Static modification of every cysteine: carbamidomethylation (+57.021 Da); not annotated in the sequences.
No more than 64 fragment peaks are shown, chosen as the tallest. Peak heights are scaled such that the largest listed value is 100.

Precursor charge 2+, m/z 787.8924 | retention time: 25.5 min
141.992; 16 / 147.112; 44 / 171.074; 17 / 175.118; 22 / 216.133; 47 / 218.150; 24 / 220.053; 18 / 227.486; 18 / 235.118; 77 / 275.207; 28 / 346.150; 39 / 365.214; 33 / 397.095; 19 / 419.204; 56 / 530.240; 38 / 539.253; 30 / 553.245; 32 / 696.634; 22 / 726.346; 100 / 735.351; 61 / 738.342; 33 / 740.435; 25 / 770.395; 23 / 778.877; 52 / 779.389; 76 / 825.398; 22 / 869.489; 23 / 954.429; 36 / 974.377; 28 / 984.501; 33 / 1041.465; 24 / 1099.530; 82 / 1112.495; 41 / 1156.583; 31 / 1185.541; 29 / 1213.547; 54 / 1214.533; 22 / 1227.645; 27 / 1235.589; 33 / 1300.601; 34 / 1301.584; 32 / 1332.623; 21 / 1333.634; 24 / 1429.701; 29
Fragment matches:
y1 +K	147.112
y2 +K	275.207
y11	1156.583
b3 +RFD	419.204
b7	825.398
b8 +E	954.429
b9 +S	1041.465
b10 +A	1112.495
b11 +T	1213.547
precursor-H2O^2	778.877
precursor-NH3^2	779.389
Interpretation: RFDGYVSESATSKK (near certain)
Modified residues: none
Intensity explained: 29%
Source protein: Long-chain fatty acid transport protein 1 (SLC27A1, Q6PCB7)
Position in protein: 462-475
Observed mass: 1573.770 Da
Residues whose order the peaks leave open: R1-D3, G4-S7

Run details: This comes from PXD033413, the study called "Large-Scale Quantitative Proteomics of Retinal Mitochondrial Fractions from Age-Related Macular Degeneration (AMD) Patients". Sample species: Homo sapiens. Sample details: material: retinal pigment epithelium, organelle-enriched fraction; clinical group: early AMD (Minnesota Grading System stage 2). Protein digestion was performed with trypsin. The experiment used Orbitrap Fusion Lumos as its mass spectrometer.